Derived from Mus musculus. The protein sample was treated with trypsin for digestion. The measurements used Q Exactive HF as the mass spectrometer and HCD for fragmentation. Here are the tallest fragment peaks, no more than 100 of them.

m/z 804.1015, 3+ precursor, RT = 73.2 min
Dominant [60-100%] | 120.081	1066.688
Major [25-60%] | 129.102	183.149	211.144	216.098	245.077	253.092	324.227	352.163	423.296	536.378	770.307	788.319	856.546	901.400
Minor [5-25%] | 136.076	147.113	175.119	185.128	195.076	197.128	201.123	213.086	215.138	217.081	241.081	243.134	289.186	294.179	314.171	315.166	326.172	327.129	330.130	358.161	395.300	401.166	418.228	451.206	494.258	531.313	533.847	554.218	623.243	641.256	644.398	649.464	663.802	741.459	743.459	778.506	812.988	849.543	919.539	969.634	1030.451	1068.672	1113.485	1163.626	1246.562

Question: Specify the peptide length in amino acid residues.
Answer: A total of 22 residues.

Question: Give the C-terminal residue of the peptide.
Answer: That is lysine (K).

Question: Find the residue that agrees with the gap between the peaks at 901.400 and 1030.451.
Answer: The gap equals 129.051 and corresponds to glutamate (E), which has a residue mass of 129.043.

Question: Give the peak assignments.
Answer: {"120.081": "imm F", "129.102": "y1-H2O", "147.113": "y1", "183.149": "PL-CO internal", "197.128": "VP internal", "201.123": "y2-NH3", "211.144": "PL internal", "215.138": "LE-CO internal", "216.098": "TN internal", "243.134": "LE internal", "253.092": "b2", "289.186": "y3", "314.171": "IEA internal", "315.166": "TNV internal", "324.227": "PLL internal", "352.163": "b3", "418.228": "y4", "423.296": "VPLL internal", "451.206": "b8++", "531.313": "y5", "533.847": "y10++", "536.378": "PLLVL internal", "554.218": "b5", "623.243": "b6-H2O", "641.256": "b6", "644.398": "y6", "649.464": "PLLVLI internal", "663.802": "b12-H2O++", "743.459": "y7", "770.307": "b7-H2O", "788.319": "b7", "856.546": "y8", "901.400": "b8", "969.634": "y9", "1030.451": "b9", "1066.688": "y10", "1113.485": "b10-H2O"}

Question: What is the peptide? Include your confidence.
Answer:
- DHVSDSFLETNVPLLVLIEAAK (99%)

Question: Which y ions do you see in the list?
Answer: y1, y3, y4, y5, y6, y7, y8, y9 and y10.

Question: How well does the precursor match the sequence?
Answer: Error +1.5 ppm vs. calculated m/z 804.1003.

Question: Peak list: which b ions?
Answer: b2, b3, b5, b6, b7, b8 and b9.